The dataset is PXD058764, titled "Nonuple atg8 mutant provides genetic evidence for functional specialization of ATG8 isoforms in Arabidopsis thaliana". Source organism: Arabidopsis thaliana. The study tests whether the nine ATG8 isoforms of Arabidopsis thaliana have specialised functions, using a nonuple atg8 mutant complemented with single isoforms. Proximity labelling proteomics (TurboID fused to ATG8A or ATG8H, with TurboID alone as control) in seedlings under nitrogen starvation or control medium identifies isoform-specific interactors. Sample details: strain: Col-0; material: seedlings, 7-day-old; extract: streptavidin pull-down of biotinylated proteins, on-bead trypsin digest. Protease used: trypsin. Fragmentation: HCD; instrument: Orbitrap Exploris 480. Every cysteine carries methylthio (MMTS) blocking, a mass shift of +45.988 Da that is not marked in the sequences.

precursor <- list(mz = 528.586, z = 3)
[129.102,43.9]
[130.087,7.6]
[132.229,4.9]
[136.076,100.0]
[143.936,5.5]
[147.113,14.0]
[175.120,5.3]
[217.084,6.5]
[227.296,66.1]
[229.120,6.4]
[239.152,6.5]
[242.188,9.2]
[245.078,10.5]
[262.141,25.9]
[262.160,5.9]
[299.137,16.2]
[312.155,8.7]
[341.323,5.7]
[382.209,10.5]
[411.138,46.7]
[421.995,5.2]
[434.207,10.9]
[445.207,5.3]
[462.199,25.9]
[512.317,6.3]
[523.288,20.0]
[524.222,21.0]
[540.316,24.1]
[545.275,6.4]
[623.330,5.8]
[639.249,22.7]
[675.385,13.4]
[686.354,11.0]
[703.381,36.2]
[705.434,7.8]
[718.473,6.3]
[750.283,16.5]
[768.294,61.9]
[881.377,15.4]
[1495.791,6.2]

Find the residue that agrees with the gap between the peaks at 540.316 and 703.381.
The spacing of 163.065 matches tyrosine (Y), whose residue mass is 163.063.

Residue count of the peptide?
Residue count: 13.

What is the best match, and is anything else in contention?
- KLPSNYIEDICDK	99%

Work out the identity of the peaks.
m/z 147.113: y1
m/z 262.141: y2
m/z 411.138: y3
m/z 524.222: y4
m/z 639.249: y5
m/z 768.294: y6
m/z 881.377: y7
m/z 242.188: b2
m/z 540.316: b5
m/z 703.381: b6
m/z 129.102: y1-H2O
m/z 130.087: y1-NH3
m/z 750.283: y6-H2O
m/z 523.288: b5-NH3
m/z 686.354: b6-NH3
m/z 675.385: a6
m/z 217.084: internal ED-CO
m/z 229.120: internal DI
m/z 245.078: internal ED
m/z 299.137: internal PSN
m/z 462.199: internal PSNY
m/z 136.076: imm Y

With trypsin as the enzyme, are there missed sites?
1, located after K1.

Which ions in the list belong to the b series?
b2, b5 and b6.

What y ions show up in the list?
y1, y2, y3, y4, y5, y6 and y7.

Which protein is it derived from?
UDP-glycosyltransferase 74D1 (UGT74D1, Q9SKC5), residues 313 to 325 (shared; other genes: 1).